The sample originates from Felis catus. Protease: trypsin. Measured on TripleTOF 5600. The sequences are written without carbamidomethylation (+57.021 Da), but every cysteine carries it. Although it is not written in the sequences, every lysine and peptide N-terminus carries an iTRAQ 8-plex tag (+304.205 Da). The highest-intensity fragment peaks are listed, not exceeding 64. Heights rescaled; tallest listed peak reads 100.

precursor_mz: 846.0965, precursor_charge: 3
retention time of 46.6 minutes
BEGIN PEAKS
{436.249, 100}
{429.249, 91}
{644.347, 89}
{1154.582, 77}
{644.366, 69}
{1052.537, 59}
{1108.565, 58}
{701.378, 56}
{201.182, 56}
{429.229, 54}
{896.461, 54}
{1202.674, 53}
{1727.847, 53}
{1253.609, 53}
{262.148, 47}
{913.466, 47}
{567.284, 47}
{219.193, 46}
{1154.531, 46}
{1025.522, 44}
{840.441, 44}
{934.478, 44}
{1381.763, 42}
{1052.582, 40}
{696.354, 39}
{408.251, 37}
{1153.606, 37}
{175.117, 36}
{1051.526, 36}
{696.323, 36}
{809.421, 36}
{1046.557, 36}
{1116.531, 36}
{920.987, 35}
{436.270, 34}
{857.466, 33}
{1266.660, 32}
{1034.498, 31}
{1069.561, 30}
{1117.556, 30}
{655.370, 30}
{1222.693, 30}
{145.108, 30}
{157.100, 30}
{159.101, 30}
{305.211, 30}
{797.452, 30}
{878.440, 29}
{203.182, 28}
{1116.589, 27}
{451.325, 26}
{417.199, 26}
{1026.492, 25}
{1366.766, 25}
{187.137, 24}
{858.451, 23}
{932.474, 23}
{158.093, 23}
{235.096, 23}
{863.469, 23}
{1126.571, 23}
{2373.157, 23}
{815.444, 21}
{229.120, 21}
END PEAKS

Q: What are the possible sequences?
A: MMELSEEVLTPDGRPIQMR
Est. probability: 0.99

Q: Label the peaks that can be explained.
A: 175.117 y1; 644.347 y5; 857.466 y7; 429.249 y7++; 1069.561 y9; 1727.847 y15; 920.987 y16++; 436.249 b1; 567.284 b2; 696.323 b3; 809.421 b4; 896.461 b5; 1154.531 b7; 1253.609 b8; 158.093 y1-NH3; 417.199 y3-NH3; 1051.526 y9-H2O; 1052.537 y9-NH3; 1266.660 y11-NH3; 878.440 b5-H2O; 408.251 a1; 840.441 parent-NH3+++; 305.211 cleaved tag

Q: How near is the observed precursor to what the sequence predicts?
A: The calculated m/z equals 846.1007; accordingly, the error equals -4.9 ppm.

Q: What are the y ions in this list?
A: y1, y5, y7, y9, y15 and y16.